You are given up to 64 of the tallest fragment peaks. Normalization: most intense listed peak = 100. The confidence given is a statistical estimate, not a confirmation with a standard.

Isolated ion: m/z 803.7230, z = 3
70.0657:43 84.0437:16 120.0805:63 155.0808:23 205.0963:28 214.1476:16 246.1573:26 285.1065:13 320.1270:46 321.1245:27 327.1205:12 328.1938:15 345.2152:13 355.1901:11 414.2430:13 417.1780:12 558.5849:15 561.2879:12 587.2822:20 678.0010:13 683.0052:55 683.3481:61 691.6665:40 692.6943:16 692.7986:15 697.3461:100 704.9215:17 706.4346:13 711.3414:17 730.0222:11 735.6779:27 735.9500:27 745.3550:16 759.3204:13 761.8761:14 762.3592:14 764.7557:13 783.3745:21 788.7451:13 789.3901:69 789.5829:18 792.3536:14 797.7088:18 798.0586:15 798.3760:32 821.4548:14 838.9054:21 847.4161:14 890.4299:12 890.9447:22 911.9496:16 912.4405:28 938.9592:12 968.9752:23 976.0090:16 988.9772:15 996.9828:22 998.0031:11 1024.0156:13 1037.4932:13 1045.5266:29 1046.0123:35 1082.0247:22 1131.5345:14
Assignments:
70.0657 → immonium P
84.0437 → immonium E-H2O
120.0805 → immonium F
205.0963 → b2
246.1573 → y2
320.1270 → b3
328.1938 → y3-NH3
417.1780 → b4
561.2879 → y9(2+)
587.2822 → b6
697.3461 → y18(3+)
706.4346 → y6
711.3414 → y12(2+)
761.8761 → y13(2+)
797.7088 → precursor-H2O(3+)
798.0586 → precursor-NH3(3+)
821.4548 → y7
838.9054 → y14-NH3(2+)
847.4161 → y14(2+)
911.9496 → y15(2+)
996.9828 → y17(2+)
1045.5266 → y18(2+)
1131.5345 → y20(2+)
ID: FGDPGIEK(carb)TGENHYDVYVVAR (confidence 80%)

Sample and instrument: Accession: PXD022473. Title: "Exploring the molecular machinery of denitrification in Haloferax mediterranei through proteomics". The analysed material came from Haloferax mediterranei ATCC 33500. Recorded for this sample: strain: R-4 (ATCC 33500); material: membrane fraction (detergent micelles); genotype: wild type; treatment: anaerobic with 50 mM nitrate (denitrifying); time: 6 days anaerobic incubation; medium: 20% salt water with 0.5% yeast extract; extract: Triton X-100 solubilised membrane proteins; method: reversed-phase peptide LC, positive ESI QTOF, Auto MS/MS. Cleaved with trypsin. Fragmentation: CID.